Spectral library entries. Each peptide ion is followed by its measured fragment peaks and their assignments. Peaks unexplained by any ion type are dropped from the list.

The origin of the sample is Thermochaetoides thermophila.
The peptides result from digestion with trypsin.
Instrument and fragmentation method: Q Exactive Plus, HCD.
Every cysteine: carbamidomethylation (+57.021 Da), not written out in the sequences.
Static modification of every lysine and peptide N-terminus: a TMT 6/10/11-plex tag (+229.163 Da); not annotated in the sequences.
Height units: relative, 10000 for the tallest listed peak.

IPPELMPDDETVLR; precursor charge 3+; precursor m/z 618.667
944.47; 10000 <y8>
666.40; 6455 <b4>
779.49; 5576 <b5>
847.41; 3301 <y7>
343.25; 2905 <b1>
732.39; 2710 <y6>
472.74; 2144 <y8++>
104.05; 2111 <immonium M>
230.17; 1565 <cleaved tag>
437.24; 1511 <internal-PPEL>
910.53; 1442 <b6>
175.12; 1213 <y1>
751.49; 837 <a5>
315.26; 789 <a1>
488.32; 779 <y4>
185.09; 779 <internal-PD-CO>
324.15; 674 <internal-PPE>
1075.51; 585 <y9>
328.11; 576 <internal-PDD>
568.28; 527 <internal-PPELM>
213.09; 447 <internal-PD>
882.53; 418 <a6>
927.44; 349 <y8-NH3>
440.31; 289 <b2>
288.20; 283 <y2>
227.10; 259 <internal-PE>
102.05; 223 <immonium E>
638.40; 221 <a4>
457.15; 215 <internal-PDDE>
558.20; 211 <internal-PDDET>
538.26; 201 <y9++>
Conf.: 0.99

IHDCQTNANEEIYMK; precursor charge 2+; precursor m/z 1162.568
230.17; 10000 <cleaved tag>
595.34; 7857 <b3>
670.38; 6298 <y3>
376.27; 4992 <y1>
1154.06; 4779 <precursor-NH3++>
343.25; 4636 <b1>
507.32; 4465 <y2>
480.31; 3355 <b2>
783.46; 2802 <y4>
315.26; 2713 <a1>
1098.52; 2393 <b7>
1155.58; 2359 <y7>
883.42; 2283 <b5>
991.45; 2182 <y14++>
912.51; 1753 <y5>
1541.68; 1619 <b11>
1227.63; 1586 <y8 iso1>
1226.63; 1576 <y8>
1340.67; 1551 <y9>
1041.55; 1405 <y6>
1153.57; 1400 <precursor-H2O++>
706.82; 1386 <b10++>
1441.72; 1337 <y10>
452.32; 1323 <a2>
855.43; 1270 <a5>
982.93; 1247 <y14-NH3++>
755.37; 1243 <b4>
1412.64; 1228 <b10>
984.47; 1089 <b6>
771.35; 1061 <b11++>
253.09; 1047 <internal-HD>
1169.55; 1027 <b8>
1283.60; 989 <b9>
1141.56; 987 <a8>
1654.77; 912 <b12>
727.38; 866 <a4>
762.84; 774 <b11-NH3++>
110.07; 687 <immonium H>
966.46; 679 <b6-H2O>
1729.80; 588 <y12>
585.28; 461 <b8++>
541.18; 458 <internal-HDCQ>
1569.78; 442 <y11>
1070.52; 364 <a7>
642.80; 360 <b9++ iso1>
1524.65; 337 <b11-NH3>
1138.56; 331 <y7-NH3>
642.30; 305 <b9++>
865.41; 305 <y12++>
1323.64; 296 <y9-NH3>
Conf.: 0.99

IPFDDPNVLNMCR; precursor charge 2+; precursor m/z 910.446
1003.48; 10000 <y8>
230.17; 6157 <cleaved tag>
343.25; 5112 <b1>
1477.65; 5024 <y12>
315.26; 3948 <a1>
817.43; 2362 <b5>
1118.50; 1278 <y9>
702.40; 904 <b4>
475.18; 542 <internal-PFDD>
175.12; 540 <y1>
1233.53; 496 <y10>
693.31; 465 <y5>
986.45; 394 <y8-NH3>
1028.52; 383 <b7>
120.08; 354 <immonium F>
217.13; 349 <internal-PF-CO>
1127.60; 334 <b8>
1460.63; 315 <y12-NH3>
580.23; 299 <y4>
212.10; 289 <internal-PN>
563.20; 261 <y4-NH3>
739.33; 255 <y12++>
1380.60; 227 <y11>
318.12; 226 <y2-NH3>
449.16; 188 <y3-NH3>
360.15; 187 <internal-PFD>
311.17; 178 <internal-PNV>
901.95; 175 <precursor-NH3++>
1240.68; 164 <b9>
245.13; 160 <internal-PF>
335.15; 143 <y2>
1101.48; 134 <y9-NH3>
1099.59; 127 <a8>
466.19; 124 <y3>
440.30; 117 <b2>
1100.49; 109 <y9-H2O>
587.37; 108 <b3>
799.42; 100 <b5-H2O>
Conf.: 0.90

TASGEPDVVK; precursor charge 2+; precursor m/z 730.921
786.49; 10000 <y5>
675.35; 9767 <b5>
887.43; 7667 <b7>
574.41; 6245 <y3>
230.17; 6018 <cleaved tag>
376.27; 5590 <y1>
721.91; 3950 <precursor-H2O++>
1085.57; 3317 <b9>
986.50; 3088 <b8>
647.35; 2754 <a5>
331.22; 2699 <b1>
1059.59; 2629 <y8>
1130.62; 2612 <y9>
475.34; 2475 <y2>
972.56; 2319 <y7>
402.25; 2213 <b2>
489.28; 1890 <b3>
546.31; 1162 <b4>
374.26; 967 <a2>
915.53; 601 <y6>
689.44; 597 <y4>
303.22; 548 <a1>
461.29; 440 <a3>
1057.57; 344 <a9>
213.09; 323 <internal-PD>
312.15; 307 <internal-PDV>
869.42; 284 <b7-H2O>
528.30; 272 <b4-H2O>
1041.58; 264 <y8-H2O>
384.24; 252 <b2-H2O>
Conf.: 0.99

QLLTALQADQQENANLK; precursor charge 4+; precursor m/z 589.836
756.48; 10000 <b5>
376.27; 9224 <y1>
603.40; 5435 <y3>
489.36; 5376 <y2>
685.44; 4709 <b4>
471.31; 3962 <b2>
667.43; 3669 <b4-H2O>
869.56; 3479 <b6>
584.40; 3389 <b3>
788.48; 2739 <y5>
674.44; 2444 <y4>
738.47; 2021 <b5-H2O>
230.17; 1599 <cleaved tag>
917.52; 1586 <y6>
358.23; 1327 <b1>
997.62; 1288 <b7>
771.45; 1108 <y5-NH3>
586.37; 1083 <y3-NH3>
315.13; 1025 <internal-QAD>
244.09; 978 <internal-DQ>
242.15; 955 <internal-LQ>
443.19; 852 <internal-QADQ>
900.50; 839 <y6-NH3>
514.29; 648 <y7-H2O++>
735.38; 629 <y11-H2O++>
372.15; 606 <internal-DQQ>
657.41; 586 <y4-NH3>
1028.55; 555 <y7-NH3>
1045.58; 523 <y7>
186.09; 481 <internal-NA>
1068.65; 476 <b8>
1183.68; 472 <b9>
240.10; 455 <internal-QE-H2O>
258.11; 452 <internal-QE>
257.12; 422 <internal-QQ>
728.49; 418 <a5>
230.11; 413 <internal-QE-CO>
313.19; 383 <internal-ALQ>
200.10; 331 <internal-QA>
899.51; 321 <y6-H2O>
157.13; 318 <internal-AL-CO>
877.97; 316 <y14-H2O++>
443.32; 276 <a2>
158.09; 275 <internal-NA-CO>
1311.75; 273 <b10>
185.13; 266 <internal-AL>
Conf.: 0.99